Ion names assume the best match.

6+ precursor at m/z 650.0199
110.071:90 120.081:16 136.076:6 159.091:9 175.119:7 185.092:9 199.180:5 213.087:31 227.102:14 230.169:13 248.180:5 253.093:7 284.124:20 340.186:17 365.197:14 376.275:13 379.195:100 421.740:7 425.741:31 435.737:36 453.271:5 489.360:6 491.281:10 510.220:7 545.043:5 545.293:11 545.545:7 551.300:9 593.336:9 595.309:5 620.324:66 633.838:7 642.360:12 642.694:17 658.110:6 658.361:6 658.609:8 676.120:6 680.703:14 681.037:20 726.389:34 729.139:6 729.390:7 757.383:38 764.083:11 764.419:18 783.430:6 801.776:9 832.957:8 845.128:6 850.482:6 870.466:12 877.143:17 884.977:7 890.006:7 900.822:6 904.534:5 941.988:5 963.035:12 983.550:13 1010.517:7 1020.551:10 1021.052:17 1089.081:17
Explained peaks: 379.195 (b4++) | 110.071 (imm(H)) | 620.324 (b3) | 757.383 (b4) | 435.737 (b5++) | 726.389 (y14+++) | 213.087 (int. PD) | 425.741 (y5++) | 681.037 (y13+++ isotope) | 284.124 (int. PDA) | 764.419 (y15+++ isotope) | 877.143 (y18+++) | 642.694 (y12+++ isotope) | 1089.081 (y14++) | 340.186 (int. PEL) | 1021.052 (y13++ isotope) | 120.081 (imm(F)) | 227.102 (int. PE) | 680.703 (y13+++) | 983.550 (b6) | 230.169 (whole tag) | 642.360 (y12+++) | 870.466 (b5) | 963.035 (y12++) | 764.083 (y15+++) | 1020.551 (y13++) | 491.281 (b2) | 185.092 (int. PD-CO) | 801.776 (y16+++) | 593.336 (y11+++) | 832.957 (y10++) | 510.220 (int. PDAPE) | 253.093 (int. HD) | 175.119 (y1) | 633.838 (b9++) | 729.390 (a4) | 783.430 (y9++) | 850.482 (y5) | 900.822 (y19+++) | 453.271 (int. PELI)
Call: (+229.16)-NFEHLIPDAPELIHDFLVNEK(+229.16)DASC(+57.02)K(+229.16)R [0.99]
PTMs: a TMT 6/10/11-plex tag on the N-terminus, a TMT 6/10/11-plex tag on K21, carbamidomethylation on C25 and a TMT 6/10/11-plex tag on K26
Formula: C166[13C]12H279N42[15N]3O50S
Monoisotopic mass: 3894.0707 Da
Precursor mass error: +1.3 ppm
Share of listed intensity explained: 82%
Bonds covered: 17 of 26
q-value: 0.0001
From protein: Coatomer subunit beta (Copb1, Q9JIF7)
Residues: 165-191
Species: Mus musculus
Stretches of unproven order: N1-F2, P7-D8, P10-E11, N19-D22, A23-K26

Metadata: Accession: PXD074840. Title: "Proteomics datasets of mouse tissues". The sample was obtained from Mus musculus. Tissue-resolved proteome and N-glycoproteome atlas of adult male and female C57BL/6N mice across many tissues. Each tissue was analysed as a TMT 11-plex set of five males and five females plus a pooled reference. Sample conditions: strain: C57BL/6N; sex: male and female mixed in TMT set. Protease: trypsin. The instrument in this experiment was Orbitrap Exploris 240; ions were fragmented by HCD.